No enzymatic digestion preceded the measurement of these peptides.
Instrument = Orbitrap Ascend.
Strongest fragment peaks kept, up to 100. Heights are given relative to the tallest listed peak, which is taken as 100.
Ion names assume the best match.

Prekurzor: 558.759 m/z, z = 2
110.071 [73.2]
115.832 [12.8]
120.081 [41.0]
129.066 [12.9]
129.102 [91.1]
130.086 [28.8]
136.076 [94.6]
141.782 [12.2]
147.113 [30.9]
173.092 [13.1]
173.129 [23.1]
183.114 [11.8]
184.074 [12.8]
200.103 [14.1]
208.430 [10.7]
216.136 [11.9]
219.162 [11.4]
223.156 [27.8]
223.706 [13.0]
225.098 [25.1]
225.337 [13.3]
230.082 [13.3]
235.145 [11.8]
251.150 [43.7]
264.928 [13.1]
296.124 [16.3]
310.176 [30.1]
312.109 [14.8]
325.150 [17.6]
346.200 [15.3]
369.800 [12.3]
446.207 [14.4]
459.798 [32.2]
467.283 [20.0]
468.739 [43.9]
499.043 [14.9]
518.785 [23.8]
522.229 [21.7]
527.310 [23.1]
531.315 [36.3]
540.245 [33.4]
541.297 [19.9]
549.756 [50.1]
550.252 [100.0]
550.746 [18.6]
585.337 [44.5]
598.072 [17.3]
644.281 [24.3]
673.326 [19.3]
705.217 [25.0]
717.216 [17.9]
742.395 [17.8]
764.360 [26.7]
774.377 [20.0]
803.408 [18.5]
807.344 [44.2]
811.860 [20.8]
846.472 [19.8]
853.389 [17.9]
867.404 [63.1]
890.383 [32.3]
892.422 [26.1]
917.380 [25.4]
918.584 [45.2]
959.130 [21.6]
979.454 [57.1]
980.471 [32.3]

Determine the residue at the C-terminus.
Lysine (K).

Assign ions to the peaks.
147.113 y1+ +K; 310.176 y2+ +Y; 764.360 y6+; 892.422 y7+ +Q; 979.454 y8+ +S; 225.098 b2+ +HS; 644.281 b6+; 807.344 b7+ +Y; 129.102 y1-H2O+; 130.086 y1-NH3+; 549.756 p-H2O++; 550.252 p-NH3++; 110.071 immonium H; 120.081 immonium F; 136.076 immonium Y

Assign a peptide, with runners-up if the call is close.
HSQSGFYYK
Confidence: 99%
Competing matches: nothing close

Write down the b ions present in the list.
b2, b6 and b7.

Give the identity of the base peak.
It is p-NH3++ at m/z 550.252: the whole peptide after loss of ammonia.